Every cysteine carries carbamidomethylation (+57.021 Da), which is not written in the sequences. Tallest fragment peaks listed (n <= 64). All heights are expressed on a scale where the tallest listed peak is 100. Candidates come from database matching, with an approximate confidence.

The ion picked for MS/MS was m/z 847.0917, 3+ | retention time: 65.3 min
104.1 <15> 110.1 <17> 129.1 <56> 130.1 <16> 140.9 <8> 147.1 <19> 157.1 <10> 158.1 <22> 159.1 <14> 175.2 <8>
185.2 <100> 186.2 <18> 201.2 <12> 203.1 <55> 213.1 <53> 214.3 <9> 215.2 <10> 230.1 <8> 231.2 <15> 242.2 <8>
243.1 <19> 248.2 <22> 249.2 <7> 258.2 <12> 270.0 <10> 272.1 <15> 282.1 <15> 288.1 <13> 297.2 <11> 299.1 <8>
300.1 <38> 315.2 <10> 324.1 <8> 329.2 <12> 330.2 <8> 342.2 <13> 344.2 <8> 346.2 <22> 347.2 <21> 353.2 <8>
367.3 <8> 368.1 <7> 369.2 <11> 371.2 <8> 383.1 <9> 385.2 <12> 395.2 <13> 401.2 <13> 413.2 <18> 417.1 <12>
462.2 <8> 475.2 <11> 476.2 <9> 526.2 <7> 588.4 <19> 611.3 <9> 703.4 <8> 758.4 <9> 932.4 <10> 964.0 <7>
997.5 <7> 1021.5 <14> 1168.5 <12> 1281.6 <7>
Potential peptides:
* VLESAIANAEHN(+0.98)DGADIDDLKVTK [40%]
* VLESAIAN(+0.98)AEHNDGADIDDLKVTK [30%]
Too few site-determining ions to place the modification firmly.
Peaks accounted for for the leading candidate:
104.1 <15>(none) 110.1 <17>(imm H) 129.1 <56>(y1-H2O+) 130.1 <16>(none) 140.9 <8>(none) 147.1 <19>(y1+) 157.1 <10>(none) 158.1 <22>(none) 159.1 <14>(none) 175.2 <8>(none)
185.2 <100>(a2+) 186.2 <18>(none) 201.2 <12>(none) 203.1 <55>(none) 213.1 <53>(b2+) 214.3 <9>(none) 215.2 <10>(none) 230.1 <8>(none) 231.2 <15>(none) 242.2 <8>(none)
243.1 <19>(none) 248.2 <22>(y2+) 249.2 <7>(none) 258.2 <12>(none) 270.0 <10>(none) 272.1 <15>(none) 282.1 <15>(none) 288.1 <13>(none) 297.2 <11>(none) 299.1 <8>(none)
300.1 <38>(none) 315.2 <10>(none) 324.1 <8>(b3-H2O+) 329.2 <12>(y3-H2O+) 330.2 <8>(none) 342.2 <13>(b3+) 344.2 <8>(none) 346.2 <22>(none) 347.2 <21>(y3+) 353.2 <8>(none)
367.3 <8>(none) 368.1 <7>(none) 369.2 <11>(none) 371.2 <8>(none) 383.1 <9>(none) 385.2 <12>(none) 395.2 <13>(none) 401.2 <13>(none) 413.2 <18>(none) 417.1 <12>(none)
462.2 <8>(none) 475.2 <11>(y4+) 476.2 <9>(none) 526.2 <7>(none) 588.4 <19>(y5+) 611.3 <9>(none) 703.4 <8>(none) 758.4 <9>(none) 932.4 <10>(none) 964.0 <7>(y18++)
997.5 <7>(none) 1021.5 <14>(none) 1168.5 <12>(none) 1281.6 <7>(none)

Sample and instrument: The sample was taken from Salmonella phage SPN3US. Experimental condition: material: cells; medium: M9CA medium with glucose. For digestion, trypsin was used. The mass spectrometer used for acquisition was Orbitrap Fusion Lumos. Fragment masses are of low resolution, good to about 0.5 m/z.